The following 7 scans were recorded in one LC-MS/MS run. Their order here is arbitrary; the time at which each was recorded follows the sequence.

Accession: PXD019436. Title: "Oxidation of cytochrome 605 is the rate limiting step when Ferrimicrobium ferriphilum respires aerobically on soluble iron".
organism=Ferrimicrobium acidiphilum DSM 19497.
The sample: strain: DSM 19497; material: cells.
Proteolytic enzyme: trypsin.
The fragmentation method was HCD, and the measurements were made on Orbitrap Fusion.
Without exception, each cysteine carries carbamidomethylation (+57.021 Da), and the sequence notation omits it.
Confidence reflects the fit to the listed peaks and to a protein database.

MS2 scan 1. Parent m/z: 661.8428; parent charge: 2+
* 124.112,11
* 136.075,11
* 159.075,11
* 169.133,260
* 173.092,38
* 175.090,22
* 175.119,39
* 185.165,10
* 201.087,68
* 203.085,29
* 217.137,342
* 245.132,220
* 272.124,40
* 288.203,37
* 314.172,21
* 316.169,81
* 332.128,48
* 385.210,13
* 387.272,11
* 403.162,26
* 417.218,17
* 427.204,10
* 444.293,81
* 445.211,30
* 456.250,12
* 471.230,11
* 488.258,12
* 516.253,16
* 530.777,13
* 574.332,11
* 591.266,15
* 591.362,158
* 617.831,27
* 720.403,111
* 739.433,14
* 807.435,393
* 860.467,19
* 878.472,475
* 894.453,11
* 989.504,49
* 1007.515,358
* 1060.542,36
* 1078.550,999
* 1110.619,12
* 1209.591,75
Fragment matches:
* 1078.550 = y10
* 878.472 = y8
* 807.435 = y7
* 1007.515 = y9
* 217.137 = a2
* 245.132 = b2
* 591.362 = y5
* 720.403 = y6
* 316.169 = b3
* 444.293 = y4
* 1209.591 = y11
* 201.087 = int AE
* 989.504 = y9-18
* 332.128 = int MAE
* 272.124 = int AEA
* 175.119 = y1
* 173.092 = int AE-28
* 288.203 = y2
* 1060.542 = y10-18
* 445.211 = b4
* 203.085 = int MA
* 403.162 = int MAEA
* 175.090 = int MA-28
* 860.467 = y8-18
* 417.218 = a4
* 516.253 = b5
* 530.777 = y10-18^2+
* 159.075 = int AS
* 574.332 = y5-17
* 387.272 = y3
* 427.204 = b4-18
Sequence: LMAEASEFGVIR
Est. probability: 99%
Elution time: 32.5 minutes

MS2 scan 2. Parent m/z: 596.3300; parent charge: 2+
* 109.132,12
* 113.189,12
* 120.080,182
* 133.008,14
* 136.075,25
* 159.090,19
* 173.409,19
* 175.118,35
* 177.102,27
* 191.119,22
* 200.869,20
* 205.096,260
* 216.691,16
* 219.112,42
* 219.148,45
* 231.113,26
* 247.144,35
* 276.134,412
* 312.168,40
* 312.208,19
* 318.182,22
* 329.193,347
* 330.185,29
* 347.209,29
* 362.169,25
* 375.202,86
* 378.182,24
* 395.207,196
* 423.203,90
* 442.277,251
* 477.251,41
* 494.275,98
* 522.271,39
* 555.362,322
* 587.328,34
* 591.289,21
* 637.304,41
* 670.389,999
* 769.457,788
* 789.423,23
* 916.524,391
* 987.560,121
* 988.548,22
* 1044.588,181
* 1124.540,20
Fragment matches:
* 670.389 = y6
* 769.457 = y7
* 276.134 = b3
* 916.524 = y8
* 329.193 = y3
* 555.362 = y5
* 205.096 = b2
* 442.277 = y4
* 395.207 = a4
* 120.080 = immonium F
* 1044.588 = y10
* 987.560 = y9
* 494.275 = a5
* 423.203 = b4
* 375.202 = int GAFV
* 219.148 = int FV-28
* 219.112 = int AF
* 637.304 = b6
* 312.168 = y3-17
* 522.271 = b5
* 175.118 = y1
* 247.144 = int FV
* 587.328 = precursor-18^2+
* 177.102 = a2
* 362.169 = int FVN[+0.9840]
* 191.119 = int AF-28
* 318.182 = int AFV
Sequence: FGAFVN[+0.9840]ILPGR
Est. probability: 99%
Elution time: 41.9 minutes

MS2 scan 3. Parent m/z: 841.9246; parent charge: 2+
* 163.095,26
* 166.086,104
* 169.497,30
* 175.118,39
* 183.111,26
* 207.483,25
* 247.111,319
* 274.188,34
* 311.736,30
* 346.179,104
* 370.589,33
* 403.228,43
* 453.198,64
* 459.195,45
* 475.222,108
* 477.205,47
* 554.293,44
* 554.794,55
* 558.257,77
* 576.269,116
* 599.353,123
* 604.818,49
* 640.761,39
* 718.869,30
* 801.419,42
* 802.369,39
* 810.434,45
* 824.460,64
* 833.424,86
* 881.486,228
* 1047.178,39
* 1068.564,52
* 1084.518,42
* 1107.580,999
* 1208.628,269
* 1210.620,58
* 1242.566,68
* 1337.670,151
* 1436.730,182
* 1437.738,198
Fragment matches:
* 1107.580 = y10
* 247.111 = b2
* 1208.628 = y11
* 881.486 = y8
* 1437.738 = y13 13C
* 1436.730 = y13
* 1337.670 = y12
* 599.353 = y5
* 576.269 = b5
* 475.222 = b4
* 346.179 = b3
* 558.257 = b5-18
* 824.460 = y7
* 554.794 = y10^2+ 13C
* 604.818 = y11^2+
* 477.205 = int M[+15.9949]VET
* 554.293 = y10^2+
* 403.228 = y3
* 802.369 = b7
* 175.118 = y1
* 274.188 = y2
* 718.869 = y13^2+
* 183.111 = b2-64
Sequence: VM[+15.9949]VETPEGPQPVEVR
Est. probability: 99%
Elution time: 28.3 minutes

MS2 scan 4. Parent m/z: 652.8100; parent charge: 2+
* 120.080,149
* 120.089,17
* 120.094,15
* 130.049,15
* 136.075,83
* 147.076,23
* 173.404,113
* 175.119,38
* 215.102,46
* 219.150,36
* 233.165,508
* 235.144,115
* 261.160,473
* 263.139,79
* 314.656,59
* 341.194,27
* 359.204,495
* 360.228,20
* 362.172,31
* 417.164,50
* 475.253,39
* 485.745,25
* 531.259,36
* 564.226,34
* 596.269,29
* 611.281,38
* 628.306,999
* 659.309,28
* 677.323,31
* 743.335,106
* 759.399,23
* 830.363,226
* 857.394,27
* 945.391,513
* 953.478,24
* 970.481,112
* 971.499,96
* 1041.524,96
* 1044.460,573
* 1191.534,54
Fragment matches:
* 628.306 = y6
* 1044.460 = y10
* 945.391 = y9
* 233.165 = a2
* 359.204 = y3
* 261.160 = b2
* 830.363 = y8
* 120.080 = immonium F
* 743.335 = y7
* 314.656 = y6^2+
* 1191.534 = y11
* 417.164 = int VDSD
* 215.102 = int VD
* 475.253 = b4
* 175.119 = y1
* 611.281 = y6-17
* 362.172 = int FVD
* 596.269 = y11^2+
* 659.309 = b6-18
* 341.194 = y3-18
* 360.228 = b3
Sequence: LFVDSDPGDPSR
Est. probability: 99%
Elution time: 27.1 minutes

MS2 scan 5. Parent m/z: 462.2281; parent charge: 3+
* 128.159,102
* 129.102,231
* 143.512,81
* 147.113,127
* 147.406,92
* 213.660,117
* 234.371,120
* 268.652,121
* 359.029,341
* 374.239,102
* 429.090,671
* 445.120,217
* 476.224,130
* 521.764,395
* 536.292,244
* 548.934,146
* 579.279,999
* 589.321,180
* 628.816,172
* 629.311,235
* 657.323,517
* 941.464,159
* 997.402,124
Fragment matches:
* 579.279 = y10^2+
* 657.323 = y12^2+
* 521.764 = y9^2+
* 129.102 = y1-18
* 628.816 = y11^2+
* 941.464 = y8
* 147.113 = y1
* 374.239 = y3
Sequence: AGVDTSDHEVNIK
Est. probability: 99%
Elution time: 22.2 minutes

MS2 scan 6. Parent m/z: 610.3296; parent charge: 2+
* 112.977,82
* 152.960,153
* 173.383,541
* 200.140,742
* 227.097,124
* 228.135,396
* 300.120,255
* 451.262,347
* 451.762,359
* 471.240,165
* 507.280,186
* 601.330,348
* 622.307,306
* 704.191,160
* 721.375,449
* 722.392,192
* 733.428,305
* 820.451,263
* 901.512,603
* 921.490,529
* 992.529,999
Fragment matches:
* 992.529 = y10
* 200.140 = a2
* 921.490 = y9
* 721.375 = y7
* 228.135 = b2
* 601.330 = precursor-18^2+
* 622.307 = y6
* 820.451 = y8
* 507.280 = y5
Sequence: NIATVVN[+0.9840]ATSTK
Est. probability: 98%
Elution time: 24.0 minutes

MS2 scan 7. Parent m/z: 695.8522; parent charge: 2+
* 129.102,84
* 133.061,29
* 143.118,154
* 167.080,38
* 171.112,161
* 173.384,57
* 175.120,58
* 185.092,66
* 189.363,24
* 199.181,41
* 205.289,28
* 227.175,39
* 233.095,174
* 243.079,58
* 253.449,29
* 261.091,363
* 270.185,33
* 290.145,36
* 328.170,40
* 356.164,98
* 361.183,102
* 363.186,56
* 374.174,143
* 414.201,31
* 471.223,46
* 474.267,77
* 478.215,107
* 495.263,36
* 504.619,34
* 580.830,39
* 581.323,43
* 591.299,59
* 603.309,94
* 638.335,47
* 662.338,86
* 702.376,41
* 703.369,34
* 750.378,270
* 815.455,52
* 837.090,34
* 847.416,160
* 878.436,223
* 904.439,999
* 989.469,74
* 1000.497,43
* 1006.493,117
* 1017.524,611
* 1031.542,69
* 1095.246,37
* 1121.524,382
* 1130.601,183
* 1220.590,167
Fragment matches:
* 1121.524 = y9
* 750.378 = y6
* 878.436 = y7
* 1220.590 = y10
* 171.112 = b2
* 143.118 = a2
* 1006.493 = y8
* 361.183 = y3
* 603.309 = y5
* 474.267 = y4
* 989.469 = y8-17
* 175.120 = y1
* 471.223 = int VDQQ
* 290.145 = y2
* 270.185 = b3
Sequence: AVVDQQFEIADR
Est. probability: 99%
Elution time: 29.7 minutes